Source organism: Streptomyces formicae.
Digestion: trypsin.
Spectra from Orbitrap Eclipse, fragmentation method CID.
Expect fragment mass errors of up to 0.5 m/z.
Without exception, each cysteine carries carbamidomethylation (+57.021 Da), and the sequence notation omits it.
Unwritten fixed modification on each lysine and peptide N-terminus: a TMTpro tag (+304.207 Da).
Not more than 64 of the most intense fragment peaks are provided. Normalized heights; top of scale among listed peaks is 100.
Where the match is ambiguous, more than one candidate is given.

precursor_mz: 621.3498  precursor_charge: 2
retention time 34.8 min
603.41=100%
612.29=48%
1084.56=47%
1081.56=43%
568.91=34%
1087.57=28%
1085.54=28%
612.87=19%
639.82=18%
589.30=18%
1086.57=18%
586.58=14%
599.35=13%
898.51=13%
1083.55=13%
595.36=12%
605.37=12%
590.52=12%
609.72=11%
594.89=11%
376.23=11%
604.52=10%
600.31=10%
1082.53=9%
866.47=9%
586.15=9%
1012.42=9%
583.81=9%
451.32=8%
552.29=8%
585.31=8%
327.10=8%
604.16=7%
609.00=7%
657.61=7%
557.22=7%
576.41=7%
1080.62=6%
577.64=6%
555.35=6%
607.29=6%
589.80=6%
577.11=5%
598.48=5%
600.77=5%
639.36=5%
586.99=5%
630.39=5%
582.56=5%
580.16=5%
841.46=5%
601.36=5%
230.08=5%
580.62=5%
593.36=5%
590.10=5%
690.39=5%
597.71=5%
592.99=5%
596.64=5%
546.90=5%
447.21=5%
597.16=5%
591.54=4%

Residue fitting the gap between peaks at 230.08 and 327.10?
Observed 97.02, residue mass 97.05, matched to proline (P).

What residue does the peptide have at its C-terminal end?
Glycine (G).

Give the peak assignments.
  612.29 precursor-H2O²⁺
  898.51 b(7)-NH3
  376.23 b(1)
  866.47 y(10)
  1012.42 b(8)
  583.81 b(10)²⁺
  552.29 y(7)
  327.10 y(4)
  841.46 b(6)-NH3
  230.08 y(3)
  690.39 b(4)
  447.21 b(2)

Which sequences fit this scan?
AASRPAGPPGG
Assignment confidence: 0.99

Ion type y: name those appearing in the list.
y3, y4, y7 and y10.

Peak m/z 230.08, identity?
The identity of the m/z 230.08 peak is y(3): the last 3 residues (PGG), charge 1+.